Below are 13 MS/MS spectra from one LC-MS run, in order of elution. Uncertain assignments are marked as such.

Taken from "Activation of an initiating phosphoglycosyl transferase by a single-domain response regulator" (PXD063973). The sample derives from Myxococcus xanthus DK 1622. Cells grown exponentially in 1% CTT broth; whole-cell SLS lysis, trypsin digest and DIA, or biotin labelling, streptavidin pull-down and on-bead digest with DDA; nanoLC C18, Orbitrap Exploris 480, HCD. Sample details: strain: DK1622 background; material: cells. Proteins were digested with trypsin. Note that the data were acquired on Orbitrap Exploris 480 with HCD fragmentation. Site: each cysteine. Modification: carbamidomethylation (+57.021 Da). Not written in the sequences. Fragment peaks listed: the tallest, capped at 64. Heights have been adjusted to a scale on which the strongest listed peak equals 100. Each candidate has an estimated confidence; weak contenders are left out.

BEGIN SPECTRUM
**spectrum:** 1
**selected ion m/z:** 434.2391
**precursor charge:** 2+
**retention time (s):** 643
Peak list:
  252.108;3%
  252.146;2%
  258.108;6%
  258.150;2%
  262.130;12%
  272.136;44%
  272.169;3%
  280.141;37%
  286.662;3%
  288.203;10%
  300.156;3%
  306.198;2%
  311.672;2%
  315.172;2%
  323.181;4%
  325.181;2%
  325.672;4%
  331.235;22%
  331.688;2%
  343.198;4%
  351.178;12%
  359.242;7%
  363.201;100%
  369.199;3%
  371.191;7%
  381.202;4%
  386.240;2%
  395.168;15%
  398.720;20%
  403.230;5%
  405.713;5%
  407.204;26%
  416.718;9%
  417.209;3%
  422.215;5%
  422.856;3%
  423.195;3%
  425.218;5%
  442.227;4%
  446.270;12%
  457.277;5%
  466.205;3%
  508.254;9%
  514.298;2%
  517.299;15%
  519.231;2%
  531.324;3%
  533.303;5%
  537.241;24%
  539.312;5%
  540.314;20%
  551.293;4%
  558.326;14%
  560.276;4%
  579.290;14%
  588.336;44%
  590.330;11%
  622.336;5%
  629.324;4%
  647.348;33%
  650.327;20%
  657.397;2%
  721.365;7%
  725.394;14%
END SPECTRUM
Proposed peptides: {"AAHAADLAK": "99%"}
Mass error: +3.0 ppm
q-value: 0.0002
From protein: Phosphomethylpyrimidine synthase (thiC, Q1D4L3)
Protein positions: 512-520
Residues the ladder does not order: none
Peaks accounted for: 252.146 (a3), 258.108 (internal AAD), 262.130 (b3-H2O), 280.141 (b3), 300.156 (internal ADL), 323.181 (a4), 331.235 (y3), 351.178 (b4), 363.201 (y7^2), 371.191 (internal AADL), 395.168 (internal HAAD), 398.720 (y8^2), 422.215 (b5), 517.299 (y5), 519.231 (b6-H2O), 537.241 (b6), 588.336 (y6), 622.336 (a7), 650.327 (b7), 721.365 (b8), 725.394 (y7)

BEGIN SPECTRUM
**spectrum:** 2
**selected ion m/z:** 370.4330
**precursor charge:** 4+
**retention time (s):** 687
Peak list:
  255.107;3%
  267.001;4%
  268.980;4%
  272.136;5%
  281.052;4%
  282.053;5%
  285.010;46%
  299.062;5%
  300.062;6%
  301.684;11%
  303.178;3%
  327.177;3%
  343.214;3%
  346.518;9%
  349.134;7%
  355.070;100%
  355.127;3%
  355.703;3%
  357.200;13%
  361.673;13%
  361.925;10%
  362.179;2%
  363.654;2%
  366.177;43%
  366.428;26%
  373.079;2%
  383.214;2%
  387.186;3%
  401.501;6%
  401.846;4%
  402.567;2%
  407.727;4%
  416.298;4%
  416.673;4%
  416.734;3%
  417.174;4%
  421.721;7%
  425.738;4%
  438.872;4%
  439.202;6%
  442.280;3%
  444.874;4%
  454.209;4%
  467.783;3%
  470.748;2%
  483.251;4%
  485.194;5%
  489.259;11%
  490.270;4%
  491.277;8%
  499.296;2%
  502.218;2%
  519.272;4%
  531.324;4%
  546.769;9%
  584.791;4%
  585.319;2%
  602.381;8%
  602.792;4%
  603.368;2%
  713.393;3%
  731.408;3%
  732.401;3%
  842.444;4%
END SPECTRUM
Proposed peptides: no confident match

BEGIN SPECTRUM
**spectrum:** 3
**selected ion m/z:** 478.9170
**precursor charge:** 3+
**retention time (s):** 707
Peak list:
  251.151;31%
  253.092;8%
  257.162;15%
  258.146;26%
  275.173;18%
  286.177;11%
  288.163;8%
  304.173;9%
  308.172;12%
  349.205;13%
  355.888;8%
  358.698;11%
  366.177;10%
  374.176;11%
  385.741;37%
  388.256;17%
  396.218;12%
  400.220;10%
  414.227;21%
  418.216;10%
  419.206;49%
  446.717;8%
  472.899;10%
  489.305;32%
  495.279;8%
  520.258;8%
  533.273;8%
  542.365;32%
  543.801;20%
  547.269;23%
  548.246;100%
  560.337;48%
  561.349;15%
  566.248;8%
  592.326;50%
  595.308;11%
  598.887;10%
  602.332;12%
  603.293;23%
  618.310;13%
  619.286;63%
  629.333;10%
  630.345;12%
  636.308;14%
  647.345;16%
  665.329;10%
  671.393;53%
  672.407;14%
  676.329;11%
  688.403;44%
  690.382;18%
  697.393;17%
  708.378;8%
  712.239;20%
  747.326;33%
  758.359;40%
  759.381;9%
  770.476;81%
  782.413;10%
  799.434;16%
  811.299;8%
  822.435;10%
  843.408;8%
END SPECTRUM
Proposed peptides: {"RFN(+0.98)EAQQATIQK": "98%"}
Mass error: +2.0 ppm
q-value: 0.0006
From protein: Adventurous-gliding motility protein Z (aglZ, Q1D823)
Protein positions: 271-282
Residues the ladder does not order: R1-N3, Q11-K12
Peaks accounted for: 257.162 (y2-H2O), 258.146 (y2-NH3), 275.173 (y2), 286.177 (internal ATI), 374.176 (b6^2), 388.256 (y3), 400.220 (y7-NH3^2), 419.206 (b3), 489.305 (y4), 548.246 (b4), 560.337 (y5), 619.286 (b5), 636.308 (b11-NH3^2), 688.403 (y6), 799.434 (y7-NH3)

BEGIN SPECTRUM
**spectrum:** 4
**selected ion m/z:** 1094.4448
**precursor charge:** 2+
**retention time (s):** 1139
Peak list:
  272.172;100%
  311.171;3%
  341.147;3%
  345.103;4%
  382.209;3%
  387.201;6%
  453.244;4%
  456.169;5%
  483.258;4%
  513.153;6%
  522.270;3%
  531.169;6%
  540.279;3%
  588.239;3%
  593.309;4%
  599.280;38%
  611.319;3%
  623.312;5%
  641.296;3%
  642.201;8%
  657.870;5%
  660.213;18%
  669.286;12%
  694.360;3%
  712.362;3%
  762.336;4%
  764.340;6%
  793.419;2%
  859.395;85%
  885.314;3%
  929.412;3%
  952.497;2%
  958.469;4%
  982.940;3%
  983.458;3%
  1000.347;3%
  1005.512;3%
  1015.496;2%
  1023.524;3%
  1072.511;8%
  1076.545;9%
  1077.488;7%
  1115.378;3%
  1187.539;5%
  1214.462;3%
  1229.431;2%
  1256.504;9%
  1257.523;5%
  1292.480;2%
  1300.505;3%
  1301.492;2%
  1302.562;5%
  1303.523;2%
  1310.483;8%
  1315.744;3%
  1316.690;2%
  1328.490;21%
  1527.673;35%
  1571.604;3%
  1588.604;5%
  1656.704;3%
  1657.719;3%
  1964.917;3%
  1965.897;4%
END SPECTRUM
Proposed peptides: {"N(+0.98)GGDGEEPQDDGGVPYPDDPR at M+1": "90%"}
From protein: MJ0042 family finger-like domain protein (MXAN_5723, Q1D0G2)
Protein positions: 288-308
Residues the ladder does not order: N1-D4, G5-E6, P8-Q9, P17-D18, P20-R21
Peaks accounted for: 272.172 (y2), 311.171 (internal GGVP), 341.147 (internal PQD), 345.103 (b4), 387.201 (y3), 513.153 (b6-H2O), 531.169 (b6), 599.280 (y5), 642.201 (b7-H2O), 660.213 (b7), 762.336 (y6), 764.340 (y14^2), 859.395 (y7), 885.314 (b9), 958.469 (y8), 1000.347 (b10), 1015.496 (y9), 1072.511 (y10), 1115.378 (b11), 1187.539 (y11), 1229.431 (b13), 1302.562 (y12), 1310.483 (b14-H2O), 1328.490 (b14), 1527.673 (y14), 1571.604 (b16-NH3), 1588.604 (b16), 1656.704 (y15), 1657.719 (y15+i)

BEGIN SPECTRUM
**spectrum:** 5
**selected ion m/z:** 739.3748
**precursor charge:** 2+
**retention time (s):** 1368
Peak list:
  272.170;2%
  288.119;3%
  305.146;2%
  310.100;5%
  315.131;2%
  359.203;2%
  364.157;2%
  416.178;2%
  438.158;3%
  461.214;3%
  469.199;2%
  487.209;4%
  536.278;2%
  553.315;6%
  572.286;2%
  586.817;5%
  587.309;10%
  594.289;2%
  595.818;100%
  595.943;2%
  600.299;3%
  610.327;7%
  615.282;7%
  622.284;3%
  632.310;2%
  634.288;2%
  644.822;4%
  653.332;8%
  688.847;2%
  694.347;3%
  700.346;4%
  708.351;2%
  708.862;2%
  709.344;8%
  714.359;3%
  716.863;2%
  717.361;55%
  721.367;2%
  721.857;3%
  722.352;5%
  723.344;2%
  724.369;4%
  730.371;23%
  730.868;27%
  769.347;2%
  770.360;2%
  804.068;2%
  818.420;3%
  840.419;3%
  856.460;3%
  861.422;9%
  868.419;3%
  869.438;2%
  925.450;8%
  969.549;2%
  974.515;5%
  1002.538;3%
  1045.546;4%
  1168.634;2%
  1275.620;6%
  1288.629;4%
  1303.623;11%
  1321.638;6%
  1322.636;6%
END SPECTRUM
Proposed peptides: {"TADQAIFVGPPPSR, carrying a sodium ion in place of a proton (+21.982 Da) at an undetermined site": "90%"}
From protein: Propionyl-CoA carboxylase, alpha subunit (pccA, Q1DDA2)
Protein positions: 46-59
Peaks accounted for: 310.100 (b3), 359.203 (y3), 438.158 (b4), 536.278 (y5-NH3), 553.315 (y5), 610.327 (y6), 622.284 (b6), 644.822 (y12-NH3^2), 653.332 (y12^2), 688.847 (y13^2), 730.371 (prec-H2O^2), 730.868 (prec-NH3^2), 769.347 (b7), 840.419 (a8), 856.460 (y8), 868.419 (b8), 925.450 (b9), 969.549 (y9), 1168.634 (y11), 1288.629 (y12-NH3), 1303.623 (b13)

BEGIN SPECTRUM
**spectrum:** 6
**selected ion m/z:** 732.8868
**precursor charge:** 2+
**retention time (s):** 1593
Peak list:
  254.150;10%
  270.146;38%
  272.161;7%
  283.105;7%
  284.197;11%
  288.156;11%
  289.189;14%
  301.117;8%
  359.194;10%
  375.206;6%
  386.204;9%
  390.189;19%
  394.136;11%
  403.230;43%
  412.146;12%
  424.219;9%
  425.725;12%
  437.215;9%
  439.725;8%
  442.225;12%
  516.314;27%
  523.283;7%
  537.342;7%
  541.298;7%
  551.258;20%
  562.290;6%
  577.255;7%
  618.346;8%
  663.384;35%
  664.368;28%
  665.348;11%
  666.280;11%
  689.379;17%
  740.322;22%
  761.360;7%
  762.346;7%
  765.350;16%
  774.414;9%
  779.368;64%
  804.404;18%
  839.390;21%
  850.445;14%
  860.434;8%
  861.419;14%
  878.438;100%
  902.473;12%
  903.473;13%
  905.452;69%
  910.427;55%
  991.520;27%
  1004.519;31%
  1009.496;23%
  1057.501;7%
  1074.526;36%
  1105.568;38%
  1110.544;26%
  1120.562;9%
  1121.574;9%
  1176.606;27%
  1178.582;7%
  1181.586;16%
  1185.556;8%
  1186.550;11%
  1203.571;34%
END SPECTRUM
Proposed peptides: {"STVATVTDAAQMLR at M+1": "90%"}
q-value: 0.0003
From protein: UvrABC system protein A (snorO, Q1D8L1)
Protein positions: 97-110
Residues the ladder does not order: S1-V3, A10-R14
Peaks accounted for: 254.150 (internal TVA-H2O), 270.146 (b3-H2O), 272.161 (internal TVA), 288.156 (b3), 359.194 (b4), 541.298 (b6-H2O), 618.346 (y5), 689.379 (y6), 804.404 (y7), 905.452 (y8), 1004.519 (y9), 1105.568 (y10), 1176.606 (y11)

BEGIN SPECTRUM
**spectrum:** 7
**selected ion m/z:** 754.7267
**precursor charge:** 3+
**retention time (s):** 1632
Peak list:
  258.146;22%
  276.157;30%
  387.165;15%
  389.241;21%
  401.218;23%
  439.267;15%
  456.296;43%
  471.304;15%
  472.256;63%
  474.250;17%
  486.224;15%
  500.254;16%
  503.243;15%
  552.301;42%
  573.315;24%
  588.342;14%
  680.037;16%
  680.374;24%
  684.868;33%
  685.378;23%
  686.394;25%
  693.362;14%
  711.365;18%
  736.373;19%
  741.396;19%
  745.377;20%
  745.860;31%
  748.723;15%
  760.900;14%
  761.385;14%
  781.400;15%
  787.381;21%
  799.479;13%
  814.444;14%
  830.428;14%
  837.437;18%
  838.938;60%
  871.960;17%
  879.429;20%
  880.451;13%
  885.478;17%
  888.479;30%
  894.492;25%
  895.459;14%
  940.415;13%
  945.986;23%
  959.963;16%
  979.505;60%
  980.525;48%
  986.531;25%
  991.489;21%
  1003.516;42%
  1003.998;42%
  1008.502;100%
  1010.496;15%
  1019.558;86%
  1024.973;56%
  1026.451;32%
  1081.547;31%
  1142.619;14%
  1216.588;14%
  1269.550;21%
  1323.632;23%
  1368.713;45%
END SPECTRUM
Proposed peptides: {"SHPVVFNLPEGVTAEVDKAPR": "90%"}
Mass error: -9.8 ppm
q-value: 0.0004
From protein: Large ribosomal subunit protein uL6 (rplF, Q1D760)
Protein positions: 110-130
Residues the ladder does not order: S1-H2, P3-V5, F6-N7, P9-E10, G11-V12, E15-V16, K18-R21
Peaks accounted for: 258.146 (internal GVT), 471.304 (y4), 472.256 (internal FNLP), 680.037 (y19^3), 680.374 (y19^3+i), 684.868 (y13^2), 741.396 (y14^2), 781.400 (b7), 814.444 (y7), 830.428 (b16-NH3^2), 838.938 (b16^2), 871.960 (y16^2), 885.478 (y8), 894.492 (b8), 986.531 (y9), 1019.558 (y19^2), 1142.619 (y11), 1368.713 (y13)

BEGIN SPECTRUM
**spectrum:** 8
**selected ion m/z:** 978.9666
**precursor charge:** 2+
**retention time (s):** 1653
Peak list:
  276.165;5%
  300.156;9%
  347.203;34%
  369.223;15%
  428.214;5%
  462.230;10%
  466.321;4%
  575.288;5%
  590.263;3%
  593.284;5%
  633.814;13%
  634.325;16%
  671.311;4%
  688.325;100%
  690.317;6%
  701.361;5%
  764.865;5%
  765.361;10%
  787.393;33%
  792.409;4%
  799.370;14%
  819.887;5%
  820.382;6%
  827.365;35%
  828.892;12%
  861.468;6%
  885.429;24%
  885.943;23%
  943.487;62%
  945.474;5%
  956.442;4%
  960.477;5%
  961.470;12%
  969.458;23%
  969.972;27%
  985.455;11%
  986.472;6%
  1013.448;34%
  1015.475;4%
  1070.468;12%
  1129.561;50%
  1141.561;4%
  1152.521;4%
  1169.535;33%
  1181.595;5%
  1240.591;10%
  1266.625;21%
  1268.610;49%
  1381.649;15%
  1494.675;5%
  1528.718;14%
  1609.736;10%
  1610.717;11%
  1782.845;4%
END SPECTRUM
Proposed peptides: {"GELQFDHWGVVPEDTAR at M+1": "99%"}
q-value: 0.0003
From protein: Ribonucleoside-diphosphate reductase (MXAN_5057, Q1D2B1)
Protein positions: 559-575
Residues the ladder does not order: G1-E2, P12-E13, T15-R17
Peaks accounted for: 300.156 (b3), 347.203 (y3), 428.214 (b4), 462.230 (y4), 575.288 (b5), 633.814 (y11^2), 688.325 (y6), 690.317 (b6), 764.865 (y13^2), 765.361 (y13^2+i), 787.393 (y7), 799.370 (a7), 819.887 (y14-H2O^2), 820.382 (y14-NH3^2), 827.365 (b7), 828.892 (y14^2), 885.429 (y15^2), 943.487 (y9), 969.458 (prec-H2O^2), 985.455 (a8), 1013.448 (b8), 1070.468 (b9), 1129.561 (y10), 1152.521 (b10-NH3), 1169.535 (b10), 1266.625 (y11), 1268.610 (b11), 1381.649 (y12), 1528.718 (y13), 1609.736 (b14)

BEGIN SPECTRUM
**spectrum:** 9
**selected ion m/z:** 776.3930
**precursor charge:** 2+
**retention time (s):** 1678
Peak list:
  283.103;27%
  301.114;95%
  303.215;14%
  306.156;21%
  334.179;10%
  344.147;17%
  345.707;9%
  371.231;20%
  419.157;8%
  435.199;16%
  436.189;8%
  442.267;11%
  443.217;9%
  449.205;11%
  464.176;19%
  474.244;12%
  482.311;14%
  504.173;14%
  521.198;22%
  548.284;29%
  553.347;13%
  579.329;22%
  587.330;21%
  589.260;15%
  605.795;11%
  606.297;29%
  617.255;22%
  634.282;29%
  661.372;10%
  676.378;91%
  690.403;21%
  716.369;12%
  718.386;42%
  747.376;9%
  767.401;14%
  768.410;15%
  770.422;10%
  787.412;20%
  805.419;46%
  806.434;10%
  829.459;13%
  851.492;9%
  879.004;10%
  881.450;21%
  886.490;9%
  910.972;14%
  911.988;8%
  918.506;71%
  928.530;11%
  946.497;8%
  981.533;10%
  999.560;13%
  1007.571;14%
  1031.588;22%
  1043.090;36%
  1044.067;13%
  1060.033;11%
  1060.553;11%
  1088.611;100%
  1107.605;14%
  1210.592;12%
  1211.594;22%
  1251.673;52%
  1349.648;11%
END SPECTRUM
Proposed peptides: {"DGQYGLIEPHAPAIA": "99%"}
Mass error: -0.9 ppm
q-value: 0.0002
From protein: Ribosome hibernation promoting factor (yfiA, Q1DDE8)
Protein positions: 203-217
Residues the ladder does not order: D1-Q3, P12-A13, I14-A15
Peaks accounted for: 283.103 (b3-H2O), 301.114 (b3), 306.156 (internal PHA), 334.179 (internal YGL), 371.231 (y4), 435.199 (internal EPHA), 442.267 (y5), 464.176 (b4), 474.244 (internal PHAPA), 504.173 (b5-NH3), 521.198 (b5), 579.329 (y6), 587.330 (internal PHAPAI), 617.255 (b6-NH3), 634.282 (b6), 676.378 (y7), 747.376 (b7), 787.412 (y8-H2O), 805.419 (y8), 918.506 (y9), 1031.588 (y10), 1088.611 (y11), 1251.673 (y12), 1349.648 (b13)

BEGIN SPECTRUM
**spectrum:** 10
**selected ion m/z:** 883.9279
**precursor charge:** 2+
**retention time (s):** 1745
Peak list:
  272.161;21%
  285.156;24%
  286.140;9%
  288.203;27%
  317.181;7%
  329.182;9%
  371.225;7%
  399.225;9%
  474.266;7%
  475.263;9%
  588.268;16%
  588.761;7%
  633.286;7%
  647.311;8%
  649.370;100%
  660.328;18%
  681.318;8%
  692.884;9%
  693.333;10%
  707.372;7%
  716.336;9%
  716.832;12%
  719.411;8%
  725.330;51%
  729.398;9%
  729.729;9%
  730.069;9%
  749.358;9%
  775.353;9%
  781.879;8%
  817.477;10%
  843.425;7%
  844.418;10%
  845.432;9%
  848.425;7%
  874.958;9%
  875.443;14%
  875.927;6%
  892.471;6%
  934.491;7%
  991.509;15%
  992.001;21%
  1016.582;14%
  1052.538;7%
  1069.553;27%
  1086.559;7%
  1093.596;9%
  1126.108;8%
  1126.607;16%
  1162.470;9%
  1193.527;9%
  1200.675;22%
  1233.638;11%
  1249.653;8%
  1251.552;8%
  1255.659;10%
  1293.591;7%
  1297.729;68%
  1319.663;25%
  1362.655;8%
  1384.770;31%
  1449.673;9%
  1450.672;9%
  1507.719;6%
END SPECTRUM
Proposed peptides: {"TVGSSEVDPYSAVSAGIGA": "65%"}
Peaks accounted for: 317.181 (y4), 660.328 (b7), 775.353 (b8), 1193.527 (b12), 1450.672 (b15), 1507.719 (b16)

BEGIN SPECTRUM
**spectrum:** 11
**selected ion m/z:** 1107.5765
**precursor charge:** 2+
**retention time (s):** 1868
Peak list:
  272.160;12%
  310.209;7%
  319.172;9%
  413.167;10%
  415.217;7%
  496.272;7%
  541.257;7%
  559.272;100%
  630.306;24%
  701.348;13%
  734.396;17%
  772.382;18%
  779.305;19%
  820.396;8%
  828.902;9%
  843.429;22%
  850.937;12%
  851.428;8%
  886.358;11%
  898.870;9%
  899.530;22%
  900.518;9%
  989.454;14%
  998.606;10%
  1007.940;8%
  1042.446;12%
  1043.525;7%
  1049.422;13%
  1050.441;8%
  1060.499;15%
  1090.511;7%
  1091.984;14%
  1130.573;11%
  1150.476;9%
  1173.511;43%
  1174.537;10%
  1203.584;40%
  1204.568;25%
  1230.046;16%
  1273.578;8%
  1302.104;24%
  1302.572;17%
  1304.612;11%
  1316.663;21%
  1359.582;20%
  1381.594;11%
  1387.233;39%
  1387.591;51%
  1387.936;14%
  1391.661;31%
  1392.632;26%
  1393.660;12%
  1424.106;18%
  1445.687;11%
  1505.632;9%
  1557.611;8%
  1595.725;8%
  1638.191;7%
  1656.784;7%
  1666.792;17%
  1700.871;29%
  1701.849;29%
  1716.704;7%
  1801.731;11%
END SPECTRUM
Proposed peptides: {"LAVTEPLVSTPGAEN(+0.98)GNAGFLR": "55%"}
Peaks accounted for: 496.272 (b5-H2O), 734.396 (y7), 850.937 (y17^2), 1203.584 (y12), 1391.661 (y14), 1700.871 (y17)

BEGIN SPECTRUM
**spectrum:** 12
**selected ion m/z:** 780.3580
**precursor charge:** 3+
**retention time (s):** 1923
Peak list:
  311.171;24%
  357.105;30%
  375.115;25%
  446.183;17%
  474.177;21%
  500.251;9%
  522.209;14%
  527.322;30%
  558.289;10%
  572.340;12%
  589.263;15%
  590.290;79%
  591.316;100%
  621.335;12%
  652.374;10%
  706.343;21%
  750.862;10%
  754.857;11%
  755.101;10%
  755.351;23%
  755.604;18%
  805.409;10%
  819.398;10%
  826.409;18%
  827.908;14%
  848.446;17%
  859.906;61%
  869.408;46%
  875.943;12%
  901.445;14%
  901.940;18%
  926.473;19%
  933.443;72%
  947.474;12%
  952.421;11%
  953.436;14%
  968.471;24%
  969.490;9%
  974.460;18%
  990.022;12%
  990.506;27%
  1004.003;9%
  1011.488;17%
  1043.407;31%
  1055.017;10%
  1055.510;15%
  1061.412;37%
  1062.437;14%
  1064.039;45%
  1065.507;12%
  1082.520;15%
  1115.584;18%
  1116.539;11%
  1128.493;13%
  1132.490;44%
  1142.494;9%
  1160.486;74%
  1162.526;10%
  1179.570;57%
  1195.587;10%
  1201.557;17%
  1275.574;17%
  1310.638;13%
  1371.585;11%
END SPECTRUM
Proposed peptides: unassigned

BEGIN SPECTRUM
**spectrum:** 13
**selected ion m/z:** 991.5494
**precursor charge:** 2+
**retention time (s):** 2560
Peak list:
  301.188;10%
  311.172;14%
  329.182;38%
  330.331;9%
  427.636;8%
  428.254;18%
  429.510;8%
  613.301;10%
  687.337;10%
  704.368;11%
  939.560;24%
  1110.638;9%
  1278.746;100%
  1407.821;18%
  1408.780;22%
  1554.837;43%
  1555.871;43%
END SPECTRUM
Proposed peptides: {"NTLVFEPELPVVENILR": "90%"}
Mass error: -2.1 ppm
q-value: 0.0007
From protein: Peptidase, U32 family (MXAN_5839, Q1D047)
Protein positions: 70-86
Residues the ladder does not order: N1-L3, F5-E6, P7-L9, P10-R17
Peaks accounted for: 301.188 (a3), 311.172 (b3-H2O), 329.182 (b3), 428.254 (b4), 687.337 (b6-NH3), 704.368 (b6), 939.560 (y8), 1278.746 (y11), 1554.837 (y13)